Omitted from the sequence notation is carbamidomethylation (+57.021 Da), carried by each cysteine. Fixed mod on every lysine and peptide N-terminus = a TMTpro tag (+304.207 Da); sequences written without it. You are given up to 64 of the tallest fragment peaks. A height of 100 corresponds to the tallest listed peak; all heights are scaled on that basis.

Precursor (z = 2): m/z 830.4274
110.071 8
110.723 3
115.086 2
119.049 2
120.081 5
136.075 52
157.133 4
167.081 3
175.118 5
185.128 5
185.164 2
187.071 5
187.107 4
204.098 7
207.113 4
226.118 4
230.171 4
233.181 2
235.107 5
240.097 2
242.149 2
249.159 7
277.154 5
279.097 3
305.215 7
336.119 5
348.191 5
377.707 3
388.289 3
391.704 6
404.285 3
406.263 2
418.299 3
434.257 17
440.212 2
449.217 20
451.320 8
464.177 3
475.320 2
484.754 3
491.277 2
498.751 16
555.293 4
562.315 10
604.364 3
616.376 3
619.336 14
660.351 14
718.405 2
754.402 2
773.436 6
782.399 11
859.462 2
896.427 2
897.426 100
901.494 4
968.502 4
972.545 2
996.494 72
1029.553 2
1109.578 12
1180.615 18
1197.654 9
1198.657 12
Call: EQGYDVIAYLAN
Estimated confidence: 0.99
Modified residues: only the fixed ones
Molecular formula: C69[13C]7H115N15[15N]2O24
Calculated monoisotopic mass: 1658.8476 Da
Cleavages seen: 9 of 11
From protein: Argininosuccinate synthase (ASS1, P00966)
Neutral mass: 1658.840 Da
Termini: one end was not made by the enzyme
Residues the ladder does not order: Y9-L10, A11-N12
Fragment matches:
136.075	imm. Y
157.133	IA-CO internal
185.128	IA internal
187.071	y2-NH3
204.098	y2
207.113	AY-CO internal
235.107	AY internal
249.159	YL-CO internal
277.154	YL internal
279.097	YD internal
305.215	cleaved tag
336.119	GYD internal
348.191	IAY internal
406.263	a1
434.257	b1
464.177	QGYD internal
562.315	b2
619.336	b3
754.402	a4
782.399	b4
897.426	b5
968.502	a6
996.494	b6
1109.578	b7
1180.615	b8

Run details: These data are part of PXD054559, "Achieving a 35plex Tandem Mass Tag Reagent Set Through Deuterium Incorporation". Taxonomy: Homo sapiens. Sample details: material: cells. For digestion, trypsin was used. The data were collected using HCD fragmentation.